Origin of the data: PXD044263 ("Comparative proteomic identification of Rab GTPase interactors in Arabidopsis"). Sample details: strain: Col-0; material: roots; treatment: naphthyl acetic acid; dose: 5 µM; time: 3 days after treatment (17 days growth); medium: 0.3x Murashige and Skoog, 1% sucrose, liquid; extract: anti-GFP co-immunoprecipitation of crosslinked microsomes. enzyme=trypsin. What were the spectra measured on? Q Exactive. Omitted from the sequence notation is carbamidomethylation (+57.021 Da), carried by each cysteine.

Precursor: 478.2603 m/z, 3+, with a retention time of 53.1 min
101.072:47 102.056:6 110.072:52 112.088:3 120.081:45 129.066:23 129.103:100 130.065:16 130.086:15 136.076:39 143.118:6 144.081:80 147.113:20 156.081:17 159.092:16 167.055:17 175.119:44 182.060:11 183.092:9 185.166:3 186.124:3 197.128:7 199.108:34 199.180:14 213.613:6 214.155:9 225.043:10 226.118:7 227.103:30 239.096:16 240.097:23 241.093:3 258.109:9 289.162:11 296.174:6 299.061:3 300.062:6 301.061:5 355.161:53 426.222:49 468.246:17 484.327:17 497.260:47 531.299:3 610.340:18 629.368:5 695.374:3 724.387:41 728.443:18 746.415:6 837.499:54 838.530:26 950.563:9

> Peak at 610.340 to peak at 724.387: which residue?
Peak-to-peak difference 114.047; matches asparagine (N), residue mass 114.043.

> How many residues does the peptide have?
It has 13 residues.

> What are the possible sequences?
GAPEQILNLAHNR
How sure: very strong, 99%
Could also be: none

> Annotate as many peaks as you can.
b4	355.161
H immonium	110.072
y3	426.222
y4	497.260
a2	101.072
y1	175.119
y6	724.387
b2	129.066
y5	610.340
int(PEQI)	468.246
y2	289.162
y8	950.563
b3	226.118
E immonium	102.056
y3 2+	213.613
int(PEQILN)	695.374
y9-NH3 2+	531.299
R-NH3 immonium	112.088